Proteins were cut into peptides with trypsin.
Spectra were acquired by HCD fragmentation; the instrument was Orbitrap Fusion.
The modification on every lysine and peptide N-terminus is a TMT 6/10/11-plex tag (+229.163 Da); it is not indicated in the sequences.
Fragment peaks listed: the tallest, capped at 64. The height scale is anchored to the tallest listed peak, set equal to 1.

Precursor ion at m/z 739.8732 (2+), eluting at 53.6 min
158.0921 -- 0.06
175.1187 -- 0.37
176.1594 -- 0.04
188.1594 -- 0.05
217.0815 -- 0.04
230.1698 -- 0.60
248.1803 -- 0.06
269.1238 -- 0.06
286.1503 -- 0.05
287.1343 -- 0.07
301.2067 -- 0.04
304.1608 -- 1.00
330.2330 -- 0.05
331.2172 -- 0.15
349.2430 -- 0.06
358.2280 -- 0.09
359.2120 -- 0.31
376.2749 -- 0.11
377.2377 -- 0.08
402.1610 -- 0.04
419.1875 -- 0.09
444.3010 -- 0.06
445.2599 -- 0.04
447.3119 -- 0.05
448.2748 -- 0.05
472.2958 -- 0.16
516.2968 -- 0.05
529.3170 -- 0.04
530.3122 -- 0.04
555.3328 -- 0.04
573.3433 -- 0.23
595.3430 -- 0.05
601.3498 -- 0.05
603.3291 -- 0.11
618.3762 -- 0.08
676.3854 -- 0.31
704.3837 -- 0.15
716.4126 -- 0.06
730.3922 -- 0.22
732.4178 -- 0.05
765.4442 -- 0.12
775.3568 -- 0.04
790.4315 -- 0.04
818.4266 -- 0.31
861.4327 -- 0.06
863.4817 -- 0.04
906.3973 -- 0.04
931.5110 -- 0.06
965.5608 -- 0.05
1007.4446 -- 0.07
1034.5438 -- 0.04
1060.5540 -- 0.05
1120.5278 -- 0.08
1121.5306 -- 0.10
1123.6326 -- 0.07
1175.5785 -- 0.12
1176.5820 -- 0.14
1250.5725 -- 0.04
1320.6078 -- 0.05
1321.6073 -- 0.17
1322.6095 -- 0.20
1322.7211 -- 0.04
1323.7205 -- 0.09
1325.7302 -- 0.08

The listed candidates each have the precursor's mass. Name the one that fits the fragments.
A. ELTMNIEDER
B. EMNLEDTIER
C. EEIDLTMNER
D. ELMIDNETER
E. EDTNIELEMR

Chosen: A (ELTMNIEDER).

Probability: 0.99
Peak labels:
304.1608 → y2
230.1698 → tag ion
175.1187 → y1
818.4266 → b5
676.3854 → a4
359.2120 → b1
573.3433 → b3
472.2958 → b2
331.2172 → a1
704.3837 → b4
1176.5820 → b8 iso1
1175.5785 → b8
1121.5306 → y9 iso1
419.1875 → y3
1120.5278 → y9
287.1343 → y2-NH3
1007.4446 → y8
931.5110 → b6
158.0921 → y1-NH3
444.3010 → a2
286.1503 → y2-H2O
1060.5540 → b7
906.3973 → y7
555.3328 → b3-H2O
790.4315 → a5
775.3568 → y6
402.1610 → y3-NH3